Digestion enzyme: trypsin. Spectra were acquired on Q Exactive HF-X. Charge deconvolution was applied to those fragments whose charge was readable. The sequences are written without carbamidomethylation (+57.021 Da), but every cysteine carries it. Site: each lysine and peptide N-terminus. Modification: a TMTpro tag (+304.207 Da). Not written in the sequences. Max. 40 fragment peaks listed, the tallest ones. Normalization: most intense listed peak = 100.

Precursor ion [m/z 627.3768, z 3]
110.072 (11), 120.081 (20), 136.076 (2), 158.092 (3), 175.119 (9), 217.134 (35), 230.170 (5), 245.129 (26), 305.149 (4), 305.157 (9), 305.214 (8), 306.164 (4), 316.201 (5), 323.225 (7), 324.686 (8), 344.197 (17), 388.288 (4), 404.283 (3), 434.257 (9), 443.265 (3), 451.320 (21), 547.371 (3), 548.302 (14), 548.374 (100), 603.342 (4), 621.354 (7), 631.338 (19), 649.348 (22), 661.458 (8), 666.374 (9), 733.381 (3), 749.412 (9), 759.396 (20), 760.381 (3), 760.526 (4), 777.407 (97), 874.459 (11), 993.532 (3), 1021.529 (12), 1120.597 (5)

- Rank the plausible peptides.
  ENTQPFVVLPK (99%)

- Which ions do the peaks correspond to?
  120.08 is imm(F), 217.13 is internal-PF-CO, 245.13 is internal-PF, 305.21 is whole tag, 344.20 is internal-PFV, 434.26 is b_1, 443.27 is internal-PFVV, 451.32 is y_1, 548.30 is b_2, 548.37 is y_2, 621.35 is a_3, 631.34 is b_3-H2O, 649.35 is b_3, 661.46 is y_3, 749.41 is a_4, 759.40 is b_4-H2O, 760.38 is b_4-NH3, 760.53 is y_4, 777.41 is b_4, 874.46 is b_5, 993.53 is a_6, 1021.53 is b_6, 1120.60 is b_7

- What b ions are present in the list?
  b1, b2, b3, b4, b5, b6 and b7.

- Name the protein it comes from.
  Protein Niban 1 (NIBAN1, Q9BZQ8), residues 150 to 160.

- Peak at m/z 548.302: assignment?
  What appears at m/z 548.302 is b_2, namely the first 2 residues (EN), charge 1+.